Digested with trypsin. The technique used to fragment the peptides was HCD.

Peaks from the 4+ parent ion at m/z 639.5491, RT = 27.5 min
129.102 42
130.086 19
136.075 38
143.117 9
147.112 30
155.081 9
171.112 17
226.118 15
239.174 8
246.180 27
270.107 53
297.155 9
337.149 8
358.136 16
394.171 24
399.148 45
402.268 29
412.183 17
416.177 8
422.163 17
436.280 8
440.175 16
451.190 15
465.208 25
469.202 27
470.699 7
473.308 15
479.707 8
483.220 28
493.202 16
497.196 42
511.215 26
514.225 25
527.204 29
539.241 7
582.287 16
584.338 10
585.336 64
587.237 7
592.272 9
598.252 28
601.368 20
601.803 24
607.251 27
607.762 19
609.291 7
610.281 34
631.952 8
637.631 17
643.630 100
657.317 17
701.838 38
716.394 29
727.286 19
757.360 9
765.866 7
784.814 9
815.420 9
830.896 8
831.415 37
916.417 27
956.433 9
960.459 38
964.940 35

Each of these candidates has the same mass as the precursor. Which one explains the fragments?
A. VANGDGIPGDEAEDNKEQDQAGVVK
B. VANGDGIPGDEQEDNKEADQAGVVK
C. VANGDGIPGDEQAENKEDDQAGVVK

Pick C, VANGDGIPGDEQAENKEDDQAGVVK.

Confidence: secure, 99%
Annotation: y1-H2O 129.102, y1-NH3 130.086, a2 143.117, y1 147.112, internal-PG 155.081, b2 171.112, y2 246.180, internal-PGD 270.107, internal-ANGD 358.136, internal-PGDE 399.148, y4 402.268, b5-NH3 440.175, y5 473.308, b6-NH3 497.196, b6 514.225, y6-NH3 584.338, y16+++ 592.272, y6 601.368, y11++ 601.803, b7-H2O 609.291, b7-NH3 610.281, y18+++ 643.630, y12-H2O++ 657.317, y13++ 701.838, y7 716.394, y14-NH3++ 757.360, y14++ 765.866, y8 831.415, y17++ 916.417, y18-NH3++ 956.433, y9 960.459, y18++ 964.940